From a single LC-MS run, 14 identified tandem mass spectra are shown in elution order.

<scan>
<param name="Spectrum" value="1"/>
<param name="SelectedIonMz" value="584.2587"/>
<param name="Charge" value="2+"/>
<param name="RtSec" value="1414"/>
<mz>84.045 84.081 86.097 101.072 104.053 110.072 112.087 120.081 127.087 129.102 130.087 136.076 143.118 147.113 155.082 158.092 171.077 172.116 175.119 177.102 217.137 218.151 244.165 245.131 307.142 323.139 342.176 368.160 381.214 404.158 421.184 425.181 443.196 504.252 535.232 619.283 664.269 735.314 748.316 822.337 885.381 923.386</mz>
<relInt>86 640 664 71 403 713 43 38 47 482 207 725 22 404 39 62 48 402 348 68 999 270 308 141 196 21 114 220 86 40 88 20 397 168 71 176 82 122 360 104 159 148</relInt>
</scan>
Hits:
* MLTSAENNC[Carbamidomethyl]K, 0.99
Error: -2.7 ppm
Peaks accounted for: a2 (217.14), imm. L/I (86.10), imm. K-NH3 (84.08), y1-H2O (129.10), y1 (147.11), imm. M (104.05), y6++ (368.16), y1-NH3 (130.09), y2 (307.14), b5 (504.25), y8 (923.39), b2 (245.13), y6 (735.31), y7 (822.34), y3 (421.18), imm. E-H2O (84.05), y5 (664.27), y4 (535.23), y3-NH3 (404.16)

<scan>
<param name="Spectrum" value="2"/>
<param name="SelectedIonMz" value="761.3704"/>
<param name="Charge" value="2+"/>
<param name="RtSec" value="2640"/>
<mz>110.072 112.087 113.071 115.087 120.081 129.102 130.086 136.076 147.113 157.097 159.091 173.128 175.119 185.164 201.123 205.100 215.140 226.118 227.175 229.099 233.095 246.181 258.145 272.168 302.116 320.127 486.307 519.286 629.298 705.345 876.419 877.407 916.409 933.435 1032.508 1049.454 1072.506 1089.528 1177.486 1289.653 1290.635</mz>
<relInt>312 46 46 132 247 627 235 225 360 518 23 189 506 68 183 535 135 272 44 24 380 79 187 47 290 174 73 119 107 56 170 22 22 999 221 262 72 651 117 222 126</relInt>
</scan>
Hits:
* TMSLGVGGNGETSGVR, 0.99
Error: +0.6 ppm
Peaks accounted for: y10 (933.44), y12 (1089.53), int(GV-CO) (129.10), a2 (205.10), int(GV) (157.10), y1 (175.12), b2 (233.10), b3-H2O (302.12), y14 (1289.65), y11 (1032.51), int(SL-CO) (173.13), int(SLG) (258.15), int(SL) (201.12), b3 (320.13), y9 (876.42), y5 (519.29), y12-NH3 (1072.51), y7 (705.35), imm. R-NH3 (112.09), y10-NH3 (916.41)

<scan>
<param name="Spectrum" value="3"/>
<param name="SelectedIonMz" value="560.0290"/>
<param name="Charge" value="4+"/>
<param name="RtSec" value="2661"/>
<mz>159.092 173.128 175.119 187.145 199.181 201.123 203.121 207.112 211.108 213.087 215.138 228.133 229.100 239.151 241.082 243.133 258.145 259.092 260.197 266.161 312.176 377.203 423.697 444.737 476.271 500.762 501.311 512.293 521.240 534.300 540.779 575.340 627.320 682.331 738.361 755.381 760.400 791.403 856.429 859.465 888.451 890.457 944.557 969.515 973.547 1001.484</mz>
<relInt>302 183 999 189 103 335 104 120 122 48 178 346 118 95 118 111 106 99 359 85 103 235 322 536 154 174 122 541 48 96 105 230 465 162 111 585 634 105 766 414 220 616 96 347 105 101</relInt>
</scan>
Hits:
* HKGVMETEEVQLTQDSLHR, 0.99
Error: -1.7 ppm
Peaks accounted for: y1 (175.12), y7 (856.43), y6 (755.38), y4 (512.29), y5 (627.32), y8 (969.52), b6 (682.33), y6-NH3 (738.36), y9-NH3++ (540.78), y2 (312.18), b2 (266.16), b9++ (521.24)

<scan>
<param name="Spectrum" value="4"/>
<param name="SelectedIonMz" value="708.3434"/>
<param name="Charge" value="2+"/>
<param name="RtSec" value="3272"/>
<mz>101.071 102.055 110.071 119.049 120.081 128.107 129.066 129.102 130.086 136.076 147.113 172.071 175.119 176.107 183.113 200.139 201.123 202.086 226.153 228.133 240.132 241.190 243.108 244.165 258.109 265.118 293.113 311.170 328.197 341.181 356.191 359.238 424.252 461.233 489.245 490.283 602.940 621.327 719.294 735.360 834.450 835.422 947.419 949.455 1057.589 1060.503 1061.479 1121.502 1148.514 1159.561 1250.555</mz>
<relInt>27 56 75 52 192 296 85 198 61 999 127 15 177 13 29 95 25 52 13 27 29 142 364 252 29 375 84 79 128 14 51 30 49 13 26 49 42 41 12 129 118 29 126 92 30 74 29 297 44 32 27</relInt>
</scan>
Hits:
* AGNILLDDDMNPK, 0.99
Error: -2.8 ppm
Peaks accounted for: b3 (243.11), y2 (244.17), y1-H2O (129.10), a4 (328.20), y1 (147.11), y8 (947.42), b2 (129.07), y9 (1060.50), y1-NH3 (130.09), b4 (356.19), a2 (101.07), y4 (489.25), y3-NH3 (341.18), y2-H2O (226.15), y6 (719.29)
Likely co-fragmented peptide: YEGDDVNMMLAR, charge 2, m/z 707.31; its peaks: y1 (175.12), b2 (293.11), y3 (359.24), y4 (490.28), y6 (735.36), y8 (949.46), y10 (1121.50), y11 (1250.56)

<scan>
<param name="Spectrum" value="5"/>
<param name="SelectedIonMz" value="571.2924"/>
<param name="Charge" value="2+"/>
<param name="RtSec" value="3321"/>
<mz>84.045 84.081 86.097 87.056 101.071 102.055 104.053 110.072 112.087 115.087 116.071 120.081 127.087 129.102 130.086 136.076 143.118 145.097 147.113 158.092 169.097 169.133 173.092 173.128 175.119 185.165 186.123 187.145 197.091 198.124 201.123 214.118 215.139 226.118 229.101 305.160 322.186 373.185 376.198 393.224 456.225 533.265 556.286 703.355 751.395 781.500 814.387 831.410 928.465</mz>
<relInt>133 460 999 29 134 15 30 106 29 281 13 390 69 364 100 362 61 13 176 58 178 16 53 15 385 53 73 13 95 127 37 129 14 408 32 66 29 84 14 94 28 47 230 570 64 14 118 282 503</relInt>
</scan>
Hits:
* VNPQFYAFR, 0.99
Error: -1.2 ppm
Peaks accounted for: y5 (703.36), y7 (928.47), int(PQ) (226.12), imm. F (120.08), y1 (175.12), imm. Y (136.08), y6 (831.41), y4 (556.29), imm. Q (101.07), imm. Q-NH3 (84.05), b2 (214.12), int(PQ-CO) (198.12), y6-NH3 (814.39), b2-NH3 (197.09), y3 (393.22), int(PQF) (373.19), a2 (186.12), y2-NH3 (305.16), y1-NH3 (158.09), imm. N (87.06), imm. R-NH3 (112.09), y2 (322.19), y7-NH3++ (456.23), y3-NH3 (376.20)

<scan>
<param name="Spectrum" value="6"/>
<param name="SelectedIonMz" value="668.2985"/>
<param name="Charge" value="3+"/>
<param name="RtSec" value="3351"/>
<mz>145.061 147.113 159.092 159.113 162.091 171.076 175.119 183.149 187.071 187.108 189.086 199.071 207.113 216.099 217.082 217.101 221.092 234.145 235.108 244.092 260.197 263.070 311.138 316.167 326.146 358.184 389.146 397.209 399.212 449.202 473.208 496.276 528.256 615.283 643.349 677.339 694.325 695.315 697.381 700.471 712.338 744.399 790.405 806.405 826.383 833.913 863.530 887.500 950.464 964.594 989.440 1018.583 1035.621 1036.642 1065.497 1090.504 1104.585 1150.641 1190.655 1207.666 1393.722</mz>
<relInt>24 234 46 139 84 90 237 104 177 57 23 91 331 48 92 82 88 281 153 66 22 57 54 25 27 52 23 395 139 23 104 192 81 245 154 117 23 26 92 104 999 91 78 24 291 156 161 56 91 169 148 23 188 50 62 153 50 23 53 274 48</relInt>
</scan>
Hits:
* YGLDTSEFTYNPSESHR, 0.99
Error: +1.6 ppm
Peaks accounted for: y6 (712.34), y7 (826.38), y5 (615.28), y1 (175.12), y9 (1090.50), y8 (989.44), y3 (399.21), b2 (221.09), y4 (528.26), y6-NH3 (695.32), b3-H2O (316.17), b4 (449.20), y6-H2O (694.33)

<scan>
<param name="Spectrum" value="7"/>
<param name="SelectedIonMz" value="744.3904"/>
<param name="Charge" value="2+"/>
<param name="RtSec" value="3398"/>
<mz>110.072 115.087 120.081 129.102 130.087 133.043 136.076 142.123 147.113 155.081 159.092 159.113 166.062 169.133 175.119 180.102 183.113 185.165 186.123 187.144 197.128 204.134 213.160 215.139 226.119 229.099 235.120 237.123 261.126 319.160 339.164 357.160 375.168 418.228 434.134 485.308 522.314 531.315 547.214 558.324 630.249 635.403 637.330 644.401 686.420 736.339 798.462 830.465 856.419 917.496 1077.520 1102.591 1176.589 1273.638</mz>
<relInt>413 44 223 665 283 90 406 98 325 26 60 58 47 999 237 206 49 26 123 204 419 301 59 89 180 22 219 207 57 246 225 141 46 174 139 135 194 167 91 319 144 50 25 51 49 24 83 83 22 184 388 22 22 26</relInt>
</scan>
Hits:
* LTPVC[Carbamidomethyl]SGEILVDGK, 0.99
Error: -2.6 ppm
Peaks accounted for: y1-H2O (129.10), b2-H2O (197.13), y10 (1077.52), y1 (147.11), y2 (204.13), y1-NH3 (130.09), y3 (319.16), a2 (187.14), y9 (917.50), y4 (418.23), y5 (531.32), int(PVC[Carbamidomethyl]) (357.16), int(C[Carbamidomethyl]SGE) (434.13), y2-H2O (186.12), imm. C(cam) (133.04), b2 (215.14), y8 (830.47), y6 (644.40), y12 (1273.64), y12++ (637.33), y11 (1176.59)
Likely co-fragmented peptide: IM[Oxidation]NVLGEPIDERGEIKTEHYLPIHR, charge 4, m/z 744.64; its peaks: y1 (175.12), b2 (261.13), b3 (375.17), y4 (522.31), y5 (635.40), y6 (798.46)

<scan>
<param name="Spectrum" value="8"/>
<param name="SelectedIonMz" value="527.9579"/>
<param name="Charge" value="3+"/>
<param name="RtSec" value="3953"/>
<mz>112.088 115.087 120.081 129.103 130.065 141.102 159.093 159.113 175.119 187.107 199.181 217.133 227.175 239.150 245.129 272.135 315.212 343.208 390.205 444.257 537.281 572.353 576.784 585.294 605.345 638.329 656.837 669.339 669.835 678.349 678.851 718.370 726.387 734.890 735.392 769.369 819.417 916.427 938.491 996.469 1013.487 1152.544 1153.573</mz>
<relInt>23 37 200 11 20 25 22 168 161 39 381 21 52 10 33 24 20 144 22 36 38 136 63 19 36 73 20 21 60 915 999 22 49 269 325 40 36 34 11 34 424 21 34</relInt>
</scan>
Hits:
* IISVRPFMTFTNR, 0.99
Error: +1.4 ppm
Peaks accounted for: y11++ isotope (678.85), y11++ (678.35), y8 (1013.49), a2 (199.18), y12++ isotope (735.39), y12++ (734.89), imm. F (120.08), int(SV-CO) (159.11), y1 (175.12), int(SVR) (343.21), y5 (638.33), y9-NH3++ (576.78), y11-NH3++ (669.84), b2 (227.18), y12-NH3++ (726.39), y6 (769.37), int(SV) (187.11), y4 (537.28), y8-NH3 (996.47), y7 (916.43), int(PF) (245.13), y2-NH3 (272.14), imm. R-NH3 (112.09), y3 (390.21), int(PF-CO) (217.13), y9-NH3 (1152.54), y11-H2O++ (669.34), y9++ (585.29)

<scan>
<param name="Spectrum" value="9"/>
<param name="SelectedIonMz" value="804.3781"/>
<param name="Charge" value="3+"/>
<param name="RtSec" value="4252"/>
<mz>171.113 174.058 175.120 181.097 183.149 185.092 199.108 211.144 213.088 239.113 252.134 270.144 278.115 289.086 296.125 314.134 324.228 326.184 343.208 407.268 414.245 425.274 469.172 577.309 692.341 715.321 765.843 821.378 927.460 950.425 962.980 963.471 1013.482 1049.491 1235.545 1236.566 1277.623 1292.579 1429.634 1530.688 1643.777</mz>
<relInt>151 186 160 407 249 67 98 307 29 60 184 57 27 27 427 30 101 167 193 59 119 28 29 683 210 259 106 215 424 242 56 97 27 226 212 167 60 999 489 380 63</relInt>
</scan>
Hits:
* [Acetyl]-MDPTAPLLTHGGEVEEDYAPAR, 0.99
Error: +0.6 ppm
Peaks accounted for: y12 (1292.58), y5 (577.31), y13 (1429.63), int(DPT-H2O) (296.13), y17++ (927.46), int(PT-H2O) (181.10), y14 (1530.69), int(PL) (211.14), y13++ (715.32), int(PL-CO) (183.15), y8 (950.43), y9 (1049.49), y7 (821.38), y11 (1235.55), y6 (692.34), y3 (343.21), b1 (174.06), int(PTA-H2O) (252.13), y3-NH3 (326.18), y1 (175.12), int(PT-CO) (171.11), y4 (414.25), y14++ (765.84), int(PLL) (324.23), int(PT) (199.11), int(DP-CO) (185.09), y15 (1643.78), int(TH) (239.11), int(PTA) (270.14), y18++ (962.98), int(DPT) (314.13), int(DP) (213.09), b4-H2O (469.17), int(PLLT) (425.27), b2 (289.09), y19++ (1013.48)

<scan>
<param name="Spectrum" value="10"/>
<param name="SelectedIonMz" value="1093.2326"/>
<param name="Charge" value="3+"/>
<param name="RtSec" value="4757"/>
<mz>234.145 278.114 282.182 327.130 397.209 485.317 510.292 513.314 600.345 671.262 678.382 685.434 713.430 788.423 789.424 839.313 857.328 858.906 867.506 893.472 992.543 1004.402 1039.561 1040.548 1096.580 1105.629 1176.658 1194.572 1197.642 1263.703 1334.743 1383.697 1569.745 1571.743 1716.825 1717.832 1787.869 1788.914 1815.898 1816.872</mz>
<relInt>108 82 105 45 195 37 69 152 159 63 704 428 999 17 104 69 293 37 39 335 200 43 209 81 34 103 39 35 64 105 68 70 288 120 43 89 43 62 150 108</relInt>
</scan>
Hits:
* RGSIVSLPGGDGTGEADFVQASALVSQPALYSK, 0.99
Error: +4.1 ppm
Peaks accounted for: b7 (713.43), y6 (678.38), a7 (685.43), y8 (893.47), b17 (1569.75), b11 (1039.56), y9 (992.54), y3 (397.21), b6 (600.35), b5 (513.31), b19 (1815.90), y2 (234.15), y12 (1263.70), int(PAL) (282.18), y7-NH3 (789.42), y10 (1105.63), b15 (1383.70), y4 (510.29), y13 (1334.74), b13 (1197.64), int(PGGD) (327.13), b18 (1716.83), b9 (867.51), y11 (1176.66), a5 (485.32), b18++ (858.91), b12 (1096.58), y7-H2O (788.42)

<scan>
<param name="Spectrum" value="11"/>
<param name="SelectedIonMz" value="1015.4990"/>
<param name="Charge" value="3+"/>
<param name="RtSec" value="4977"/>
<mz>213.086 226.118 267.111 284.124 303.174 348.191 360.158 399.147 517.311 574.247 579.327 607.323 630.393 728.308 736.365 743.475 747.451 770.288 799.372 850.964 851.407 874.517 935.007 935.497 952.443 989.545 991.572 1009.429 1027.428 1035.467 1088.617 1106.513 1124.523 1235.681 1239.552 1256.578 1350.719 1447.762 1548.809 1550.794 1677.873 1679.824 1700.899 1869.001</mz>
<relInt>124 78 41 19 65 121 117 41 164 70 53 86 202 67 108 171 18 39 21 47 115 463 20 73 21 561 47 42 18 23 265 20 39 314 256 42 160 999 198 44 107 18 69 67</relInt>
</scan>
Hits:
* VLQEHEDTTADKETPDFVDMLLTIQR, 0.99
Error: -1.9 ppm
Peaks accounted for: y12 (1447.76), y8 (989.55), y7 (874.52), y10 (1235.68), y9 (1088.62), b11 (1239.55), y5 (630.39), y13 (1548.81), y6 (743.48), y4 (517.31), y11 (1350.72), int(PD) (213.09), int(PDF) (360.16), b6 (736.37), y14 (1677.87), b5 (607.32), y2 (303.17), a5 (579.33), int(EH) (267.11), b10 (1124.52), b9-H2O (1035.47), b8 (952.44), b14++ (799.37), b10-H2O (1106.51)

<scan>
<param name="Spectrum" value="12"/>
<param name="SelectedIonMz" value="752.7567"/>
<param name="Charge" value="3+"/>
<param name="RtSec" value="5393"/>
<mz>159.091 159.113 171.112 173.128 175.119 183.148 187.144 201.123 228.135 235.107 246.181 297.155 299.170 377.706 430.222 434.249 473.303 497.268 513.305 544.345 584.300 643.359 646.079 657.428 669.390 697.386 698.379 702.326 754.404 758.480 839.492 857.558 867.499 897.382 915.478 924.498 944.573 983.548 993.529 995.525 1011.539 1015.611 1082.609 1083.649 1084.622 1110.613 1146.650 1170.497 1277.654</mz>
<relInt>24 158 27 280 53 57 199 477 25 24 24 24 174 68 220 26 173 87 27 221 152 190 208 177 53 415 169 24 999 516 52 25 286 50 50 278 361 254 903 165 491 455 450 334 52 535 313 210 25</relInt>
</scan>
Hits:
* RLC[Carbamidomethyl]PGIGLGSVMASVTLANLVK, 0.99
Error: -0.5 ppm
Peaks accounted for: b7 (754.40), b10-H2O (993.53), b11 (1110.61), y7 (758.48), b10 (1011.54), int(VT) (201.12), y10 (1015.61), a11 (1082.61), b6 (697.39), y9 (944.57), y11 (1146.65), b8 (867.50), int(VT-CO) (173.13), b9 (924.50), a10 (983.55), y5 (544.35), b3 (430.22), y6 (657.43), int(LAN) (299.17), y4 (473.30), b5 (584.30), b10-H2O++ (497.27), b7++ (377.71), a6 (669.39), a8 (839.49), int(GI) (171.11), b8++ (434.25), y8 (857.56), int(NL) (228.14), y2 (246.18)

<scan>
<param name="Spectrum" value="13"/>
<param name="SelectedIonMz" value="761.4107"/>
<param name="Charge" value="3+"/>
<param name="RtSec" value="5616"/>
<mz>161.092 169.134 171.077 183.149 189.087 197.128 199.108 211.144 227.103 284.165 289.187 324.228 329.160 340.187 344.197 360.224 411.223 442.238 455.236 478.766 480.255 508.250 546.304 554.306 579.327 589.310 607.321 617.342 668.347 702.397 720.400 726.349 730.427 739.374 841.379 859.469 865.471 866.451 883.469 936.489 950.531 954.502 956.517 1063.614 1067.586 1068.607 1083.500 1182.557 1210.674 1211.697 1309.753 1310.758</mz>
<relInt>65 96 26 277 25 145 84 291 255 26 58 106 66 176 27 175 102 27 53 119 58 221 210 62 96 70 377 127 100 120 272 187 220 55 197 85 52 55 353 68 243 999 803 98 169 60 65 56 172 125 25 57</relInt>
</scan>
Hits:
* EGALHVLYALASTPELAWAAAK, 0.99
Error: -0.2 ppm
Peaks accounted for: b9 (954.50), y9 (956.52), b6 (607.32), b8 (883.47), b7 (720.40), int(PE) (227.10), b5 (508.25), y7 (730.43), y5 (546.30), int(PEL) (340.19), y4 (360.22), b10 (1067.59), y6 (617.34), b7-H2O (702.40), y9++ (478.77), int(PELA) (411.22), a6 (579.33), y8 (859.47), int(TP) (199.11), b6-H2O (589.31), b9-H2O (936.49), int(AWA) (329.16), int(ST-CO) (161.09), a5 (480.26), y3 (289.19), b8++ (442.24), int(ST-H2O) (171.08), int(ST) (189.09)

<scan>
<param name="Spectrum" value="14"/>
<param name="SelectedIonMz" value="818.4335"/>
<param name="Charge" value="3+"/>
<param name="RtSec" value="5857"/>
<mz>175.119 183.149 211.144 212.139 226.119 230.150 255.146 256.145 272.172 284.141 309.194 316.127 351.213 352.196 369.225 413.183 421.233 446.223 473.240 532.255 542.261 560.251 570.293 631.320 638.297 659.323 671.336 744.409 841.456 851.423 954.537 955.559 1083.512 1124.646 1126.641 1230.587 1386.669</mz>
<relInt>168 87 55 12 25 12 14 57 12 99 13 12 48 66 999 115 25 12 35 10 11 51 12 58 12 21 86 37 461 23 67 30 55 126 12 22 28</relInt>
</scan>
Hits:
* TKESPGAPWEFVGLLPLFDPPR, 0.99
Error: -0.2 ppm
Peaks accounted for: y3 (369.23), y7 (841.46), y1 (175.12), y10 (1124.65), int(PWE) (413.18), int(PW) (284.14), int(LP-CO) (183.15), b7 (671.34), y8 (954.54), y3-NH3 (352.20), y5 (631.32), int(PW-CO) (256.15), b10 (1083.51), int(LP) (211.14), int(PWEF) (560.25), y3-H2O (351.21), y6 (744.41), int(PLFD) (473.24), b13 (1386.67), y7++ (421.23), int(PGA) (226.12), b11 (1230.59), int(PWEFV) (659.32), y2-NH3 (255.15), b2-H2O (212.14), int(PGAPWE) (638.30), int(PLFDP) (570.29), b4 (446.22), y2 (272.17), b2 (230.15), int(WE) (316.13), b10++ (542.26)

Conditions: The sample was sourced from Arabidopsis thaliana. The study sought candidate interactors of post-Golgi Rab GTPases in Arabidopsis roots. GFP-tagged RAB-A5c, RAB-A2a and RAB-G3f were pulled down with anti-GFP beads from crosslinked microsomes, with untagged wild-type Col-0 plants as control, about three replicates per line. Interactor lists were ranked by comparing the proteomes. Liquid-grown seedling roots treated with NAA; DTSSP crosslinking, microsome solubilisation in CHAPS, anti-GFP magnetic bead co-IP; short SDS-PAGE, in-gel trypsin digestion; C18 nanoLC 60 min gradient, Q Exactive HF, top-12 HCD. Recorded for this sample: strain: Col-0; material: roots; treatment: naphthyl acetic acid; dose: 5 µM; time: 3 days after treatment (17 days growth); medium: 0.3x Murashige and Skoog, 1% sucrose, liquid; extract: anti-GFP co-immunoprecipitation of crosslinked microsomes. Enzymatic digestion was performed using trypsin.